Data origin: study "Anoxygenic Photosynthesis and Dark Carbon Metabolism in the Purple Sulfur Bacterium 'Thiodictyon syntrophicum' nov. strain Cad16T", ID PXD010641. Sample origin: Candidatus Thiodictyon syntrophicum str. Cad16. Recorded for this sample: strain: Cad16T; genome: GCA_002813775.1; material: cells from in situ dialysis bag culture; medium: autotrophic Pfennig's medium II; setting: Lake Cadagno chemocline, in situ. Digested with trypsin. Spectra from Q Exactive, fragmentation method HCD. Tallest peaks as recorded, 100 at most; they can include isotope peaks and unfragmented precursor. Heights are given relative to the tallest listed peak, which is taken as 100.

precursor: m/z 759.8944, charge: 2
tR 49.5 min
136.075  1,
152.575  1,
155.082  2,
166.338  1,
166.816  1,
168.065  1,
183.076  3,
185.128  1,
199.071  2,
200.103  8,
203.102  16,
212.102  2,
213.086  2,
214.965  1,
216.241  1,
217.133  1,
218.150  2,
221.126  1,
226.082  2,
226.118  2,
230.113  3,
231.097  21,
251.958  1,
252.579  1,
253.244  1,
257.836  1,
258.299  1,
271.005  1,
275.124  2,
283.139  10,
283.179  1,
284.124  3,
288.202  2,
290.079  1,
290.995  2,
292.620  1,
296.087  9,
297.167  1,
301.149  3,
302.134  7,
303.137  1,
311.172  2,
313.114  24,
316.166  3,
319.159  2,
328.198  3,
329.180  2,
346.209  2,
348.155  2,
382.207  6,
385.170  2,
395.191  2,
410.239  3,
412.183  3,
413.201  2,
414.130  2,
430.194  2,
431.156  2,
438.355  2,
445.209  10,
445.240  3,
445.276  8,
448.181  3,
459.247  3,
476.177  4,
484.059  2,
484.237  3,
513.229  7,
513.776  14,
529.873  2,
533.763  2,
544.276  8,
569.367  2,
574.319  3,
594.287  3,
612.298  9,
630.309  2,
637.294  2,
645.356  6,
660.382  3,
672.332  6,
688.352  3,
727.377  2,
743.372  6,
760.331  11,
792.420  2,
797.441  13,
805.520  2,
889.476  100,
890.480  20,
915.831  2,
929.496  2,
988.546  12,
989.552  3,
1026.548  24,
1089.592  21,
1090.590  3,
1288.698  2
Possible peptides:
1. TEAQTVPFAEVQAK (confidence 99%)
Monoisotopic mass: 1517.7726 Da; Precursor error: +1.1 ppm; Explained intensity: 61%; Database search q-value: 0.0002; Protein match: peptidylprolyl isomerase (THSYN_23070, A0A2K8UH35); Location: 296-309; Stretches of unproven order: T1-E2, A13-K14
Matched peaks:
mz,ion
200.10,int(AQ)
203.10,a2
212.10,int(QT-H2O)
213.09,b2-H2O
218.15,y2
230.11,int(QT)
231.10,b2
283.14,int(AQT-H2O)
284.12,b3-H2O
301.15,int(AQT)
302.13,b3
303.14,b3 isotope
316.17,int(PFA)
328.20,y3-H2O
329.18,y3-NH3
346.21,y3
348.16,int(FAE)
412.18,b4-H2O
430.19,b4
445.21,int(PFAE)
445.24,y8^2
445.28,y4
513.23,b5-H2O
544.28,int(PFAEV)
574.32,y5
612.30,b6-H2O
630.31,b6
645.36,y6
672.33,int(PFAEVQ)
792.42,y7
889.48,y8
890.48,y8 isotope
988.55,y9
989.55,y9 isotope
1089.59,y10
1090.59,y10 isotope
1288.70,y12